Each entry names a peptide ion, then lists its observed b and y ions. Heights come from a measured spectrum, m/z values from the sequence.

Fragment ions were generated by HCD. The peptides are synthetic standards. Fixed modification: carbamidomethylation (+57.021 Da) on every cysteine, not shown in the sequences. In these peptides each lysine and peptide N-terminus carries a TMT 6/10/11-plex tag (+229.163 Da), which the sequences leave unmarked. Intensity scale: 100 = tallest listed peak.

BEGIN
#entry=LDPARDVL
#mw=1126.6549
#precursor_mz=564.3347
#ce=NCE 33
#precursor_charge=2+
peak_mz=132.102 | rel=3 | ion=y1
peak_mz=231.170 | rel=2 | ion=y2
peak_mz=343.254 | rel=5 | ion=b1
peak_mz=391.740 | rel=6 | ion=b5²⁺
peak_mz=449.253 | rel=22 | ion=b6²⁺
peak_mz=458.281 | rel=100 | ion=b2
peak_mz=498.787 | rel=7 | ion=b7²⁺
peak_mz=626.371 | rel=5 | ion=b4
peak_mz=670.388 | rel=91 | ion=y6
peak_mz=785.415 | rel=4 | ion=y7
END

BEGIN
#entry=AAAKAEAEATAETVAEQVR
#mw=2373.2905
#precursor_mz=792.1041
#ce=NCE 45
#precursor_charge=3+
peak_mz=175.119 | rel=100 | ion=y1
peak_mz=266.148 | rel=3 | ion=y4²⁺
peak_mz=274.187 | rel=13 | ion=y2
peak_mz=301.207 | rel=75 | ion=b1
peak_mz=372.244 | rel=63 | ion=b2
peak_mz=400.773 | rel=27 | ion=b4²⁺
peak_mz=402.246 | rel=44 | ion=y3
peak_mz=436.292 | rel=17 | ion=b5²⁺
peak_mz=443.282 | rel=42 | ion=b3
peak_mz=500.813 | rel=75 | ion=b6²⁺
peak_mz=531.289 | rel=15 | ion=y4
peak_mz=536.332 | rel=32 | ion=b7²⁺
peak_mz=600.853 | rel=100 | ion=b8²⁺
peak_mz=602.326 | rel=27 | ion=y5
peak_mz=636.372 | rel=56 | ion=b9²⁺
peak_mz=686.895 | rel=54 | ion=b10²⁺
peak_mz=701.394 | rel=20 | ion=y6
peak_mz=722.414 | rel=27 | ion=b11²⁺
peak_mz=786.935 | rel=36 | ion=b12²⁺
peak_mz=800.539 | rel=5 | ion=b4
peak_mz=802.442 | rel=45 | ion=y7
peak_mz=837.459 | rel=11 | ion=b13²⁺
peak_mz=871.577 | rel=6 | ion=b5
peak_mz=931.484 | rel=18 | ion=y8
peak_mz=1000.619 | rel=12 | ion=b6
peak_mz=1002.521 | rel=26 | ion=y9
peak_mz=1103.569 | rel=21 | ion=y10
peak_mz=1174.606 | rel=31 | ion=y11
peak_mz=1200.699 | rel=9 | ion=b8
peak_mz=1271.736 | rel=3 | ion=b9
peak_mz=1303.649 | rel=14 | ion=y12
peak_mz=1374.686 | rel=18 | ion=y13
peak_mz=1503.729 | rel=6 | ion=y14
peak_mz=1574.766 | rel=11 | ion=y15
END

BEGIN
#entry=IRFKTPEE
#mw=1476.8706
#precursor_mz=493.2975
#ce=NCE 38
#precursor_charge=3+
peak_mz=148.060 | rel=31 | ion=y1
peak_mz=250.181 | rel=25 | ion=b2²⁺
peak_mz=277.103 | rel=12 | ion=y2
peak_mz=343.254 | rel=15 | ion=b1
peak_mz=374.156 | rel=100 | ion=y3
peak_mz=475.203 | rel=19 | ion=y4
peak_mz=499.355 | rel=6 | ion=b2
peak_mz=502.344 | rel=6 | ion=b4²⁺
peak_mz=552.868 | rel=8 | ion=b5²⁺
peak_mz=568.319 | rel=15 | ion=y7²⁺
peak_mz=646.424 | rel=15 | ion=b3
peak_mz=665.916 | rel=8 | ion=b7²⁺
peak_mz=832.461 | rel=4 | ion=y5
peak_mz=979.530 | rel=6 | ion=y6
END

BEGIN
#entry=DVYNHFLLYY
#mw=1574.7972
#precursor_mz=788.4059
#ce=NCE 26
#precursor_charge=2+
peak_mz=345.145 | rel=5 | ion=y2
peak_mz=429.719 | rel=29 | ion=b5²⁺
peak_mz=458.229 | rel=1 | ion=y3
peak_mz=503.253 | rel=59 | ion=b6²⁺
peak_mz=559.795 | rel=100 | ion=b7²⁺
peak_mz=571.313 | rel=1 | ion=y4
peak_mz=607.329 | rel=2 | ion=b3
peak_mz=616.337 | rel=89 | ion=b8²⁺
peak_mz=697.869 | rel=21 | ion=b9²⁺
peak_mz=721.372 | rel=9 | ion=b4
peak_mz=858.431 | rel=11 | ion=b5
peak_mz=1005.499 | rel=7 | ion=b6
peak_mz=1118.583 | rel=5 | ion=b7
peak_mz=1231.667 | rel=2 | ion=b8
END

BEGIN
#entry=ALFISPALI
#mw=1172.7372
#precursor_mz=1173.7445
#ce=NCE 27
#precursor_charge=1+
peak_mz=245.186 | rel=1 | ion=y2
peak_mz=301.207 | rel=7 | ion=b1
peak_mz=413.276 | rel=9 | ion=y4
peak_mz=414.291 | rel=19 | ion=b2
peak_mz=500.308 | rel=5 | ion=y5
peak_mz=561.360 | rel=45 | ion=b3
peak_mz=674.444 | rel=73 | ion=b4
peak_mz=760.460 | rel=2 | ion=y7
peak_mz=761.476 | rel=100 | ion=b5
peak_mz=873.544 | rel=2 | ion=y8
peak_mz=929.566 | rel=20 | ion=b7
peak_mz=1042.650 | rel=29 | ion=b8
END

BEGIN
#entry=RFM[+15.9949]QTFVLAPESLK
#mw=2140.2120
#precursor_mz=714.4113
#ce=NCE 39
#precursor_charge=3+
peak_mz=193.639 | rel=2 | ion=b1²⁺
peak_mz=340.691 | rel=3 | ion=b3²⁺
peak_mz=376.276 | rel=78 | ion=y1
peak_mz=386.271 | rel=3 | ion=b1
peak_mz=401.747 | rel=25 | ion=y5²⁺
peak_mz=437.266 | rel=3 | ion=y6²⁺
peak_mz=455.244 | rel=22 | ion=b5²⁺
peak_mz=489.360 | rel=27 | ion=y2
peak_mz=528.779 | rel=74 | ion=b6²⁺
peak_mz=576.392 | rel=83 | ion=y3
peak_mz=578.313 | rel=59 | ion=b7²⁺
peak_mz=634.855 | rel=28 | ion=b8²⁺
peak_mz=670.373 | rel=8 | ion=b9²⁺
peak_mz=705.434 | rel=39 | ion=y4
peak_mz=802.487 | rel=100 | ion=y5
peak_mz=873.524 | rel=23 | ion=y6
peak_mz=909.481 | rel=4 | ion=b5
peak_mz=986.608 | rel=8 | ion=y7
peak_mz=1056.550 | rel=5 | ion=b6
peak_mz=1155.618 | rel=6 | ion=b7
peak_mz=1339.739 | rel=2 | ion=b9
END